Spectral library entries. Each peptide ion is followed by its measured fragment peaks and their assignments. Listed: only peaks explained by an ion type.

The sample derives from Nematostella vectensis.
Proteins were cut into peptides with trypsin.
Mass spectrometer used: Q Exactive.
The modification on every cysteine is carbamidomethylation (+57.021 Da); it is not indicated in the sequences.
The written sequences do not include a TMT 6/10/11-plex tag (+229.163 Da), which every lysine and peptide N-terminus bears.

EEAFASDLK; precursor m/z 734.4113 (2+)
102.055 76 immonium E
120.081 103 immonium F
159.076 131 internal-AS
230.170 999 intact tag
331.217 166 a1
359.212 199 b1
376.275 418 y1
460.259 120 a2
488.254 393 b2
489.359 768 y2
531.297 56 a3
559.291 320 b3
604.385 89 y3
678.365 75 a4
691.417 172 y4
706.358 272 b4
725.399 99 parent-H2O^2
762.456 189 y5
777.394 209 b5
846.416 29 b6-H2O
864.426 111 b6
909.523 159 y6
961.442 33 b7-H2O
979.455 629 b7
980.561 157 y7
1092.538 117 b8
1109.606 128 y8
Conf.: confident

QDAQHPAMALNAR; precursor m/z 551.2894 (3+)
101.071 50 immonium Q
110.071 999 immonium H
112.087 19 immonium R-NH3
141.102 144 internal-PA-CO
158.091 38 y1-NH3
169.096 170 internal-PA
175.118 106 y1
186.087 14 internal-NA
203.084 23 internal-AM
229.128 22 y2-NH3
230.169 105 intact tag
235.118 26 internal-HP
246.155 26 y2
274.120 12 internal-AMA
299.170 16 internal-ALN
300.136 46 internal-PAM
343.171 37 y3-NH3
358.227 54 b1
360.198 21 y3
371.174 43 internal-PAMA
456.259 14 y4-NH3
473.254 221 b2
473.283 34 y4
484.256 11 internal-PAMAL
516.296 21 a3
544.291 166 b3
544.323 56 y5
644.354 141 a4
672.349 471 b4
675.357 203 y6
746.395 191 y7
781.412 98 a5
809.407 118 b5
826.423 20 y8-NH3
843.447 427 y8
906.460 13 b6
977.498 40 b7
980.504 18 y9
1108.535 12 b8
1179.571 14 b9
Conf.: confident

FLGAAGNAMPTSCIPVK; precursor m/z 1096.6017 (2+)
104.053 58 immonium M
171.112 53 internal-LG
211.144 62 internal-IP
230.169 901 intact tag
349.242 189 a1
376.274 738 y1
377.237 339 b1
446.169 68 internal-PTSC
475.346 52 y2
490.320 212 b2
547.342 212 b3
554.380 67 y3-H2O
572.395 999 y3
590.385 67 a4
618.379 253 b4
661.424 52 a5
685.475 97 y4
689.414 157 b5
746.437 71 b6
860.479 260 b7
903.516 62 a8
931.516 426 b8
1034.568 85 a9
1045.529 59 b9-NH3
1062.557 405 b9
Conf.: confident

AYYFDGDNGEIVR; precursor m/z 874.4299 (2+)
102.055 70 immonium E
112.087 71 immonium R-NH3
120.081 95 immonium F
136.076 109 immonium Y
158.092 99 y1-NH3
175.119 688 y1
230.170 999 intact tag
257.160 74 y2-NH3
273.212 316 a1
301.113 68 internal-NGE
301.206 500 b1
387.270 138 y3
436.275 140 a2
464.270 354 b2
599.340 97 a3
627.331 242 b3
670.352 67 y6-NH3
687.376 752 y6
774.405 146 b4
859.424 668 y8
889.427 387 b5
974.455 107 y9
1061.474 239 b7
1121.525 163 y10
1284.583 182 y11
1361.578 212 b10
1447.651 206 y12
Conf.: confident

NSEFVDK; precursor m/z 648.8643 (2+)
120.081 18 immonium F
230.169 999 intact tag
316.217 101 a1
344.212 300 b1
359.247 15 y1-NH3
376.275 919 y1
403.249 90 a2
431.244 140 b2
474.276 16 y2-NH3
491.301 232 y2
532.291 84 a3
542.276 19 b3-H2O
560.286 338 b3
590.369 166 y3
639.857 117 parent-H2O^2
640.348 241 parent-NH3^2
679.359 94 a4
707.353 293 b4
737.436 215 y4
778.428 64 a5
806.422 215 b5
848.468 23 y5-H2O
866.478 85 y5
903.439 21 b6-H2O
921.448 530 b6
953.511 175 y6
Conf.: confident

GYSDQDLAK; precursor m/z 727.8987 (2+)
136.075 25 immonium Y
230.170 999 intact tag
259.196 70 a1
287.191 212 b1
376.275 468 y1
422.259 167 a2
447.312 286 y2
450.254 179 b2
509.292 35 a3
537.286 89 b3
560.396 633 y3
652.312 671 b4
675.421 129 y4
752.375 37 a5
780.370 99 b5
785.470 26 y5-H2O
786.454 80 y5-NH3
803.480 292 y5
877.385 23 b6-H2O
895.397 814 b6
918.507 87 y6
980.483 43 a7
1005.539 164 y7
1008.480 248 b7
1051.523 36 a8
1079.518 224 b8
1168.600 73 y8
Conf.: confident